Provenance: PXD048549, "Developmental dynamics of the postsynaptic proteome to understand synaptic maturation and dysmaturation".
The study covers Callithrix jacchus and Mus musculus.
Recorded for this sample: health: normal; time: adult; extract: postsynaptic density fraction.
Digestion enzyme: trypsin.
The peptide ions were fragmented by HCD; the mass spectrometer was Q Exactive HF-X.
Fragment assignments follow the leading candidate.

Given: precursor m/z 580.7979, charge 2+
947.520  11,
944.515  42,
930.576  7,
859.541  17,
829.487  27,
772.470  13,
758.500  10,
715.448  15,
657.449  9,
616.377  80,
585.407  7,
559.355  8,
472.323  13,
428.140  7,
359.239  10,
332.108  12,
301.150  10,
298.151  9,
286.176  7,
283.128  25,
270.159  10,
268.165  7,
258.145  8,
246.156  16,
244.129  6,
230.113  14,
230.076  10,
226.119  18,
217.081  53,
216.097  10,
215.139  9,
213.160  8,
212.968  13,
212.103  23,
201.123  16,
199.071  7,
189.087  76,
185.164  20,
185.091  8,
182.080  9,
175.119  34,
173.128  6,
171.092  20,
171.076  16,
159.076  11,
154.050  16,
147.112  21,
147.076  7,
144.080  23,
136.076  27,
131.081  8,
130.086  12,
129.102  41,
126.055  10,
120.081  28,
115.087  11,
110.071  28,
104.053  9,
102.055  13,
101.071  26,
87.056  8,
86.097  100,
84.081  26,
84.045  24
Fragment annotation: 86.097: L/I immonium; 616.377: y6; 189.087: a2; 217.081: b2; 944.515: y10; 175.119: y1; 829.487: y9; 84.045: E-H2O immonium; 226.119: internal VGS-H2O; 201.123: internal SL; 246.156: y2; 715.448: y7; 472.323: y4; 772.470: y8; 102.055: E immonium; 332.108: b3; 230.076: internal N[Deamidated]GG; 359.239: y3; 301.150: internal GVGS; 258.145: internal GSL; 559.355: y5; 428.140: b5-H2O; 199.071: b2-H2O; 173.128: internal SL-CO; 244.129: internal VGS
ID: SEN[Deamidated]GGVGSLLAR [confident]
Chemical formula: C47H81N15O19 | Error: -1.8 ppm | Intensity explained: 52% | Backbone bonds with an ion: 10 of 11 | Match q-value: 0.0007 | Observed mass: 1159.581 Da | Stretches of unproven order: S1-E2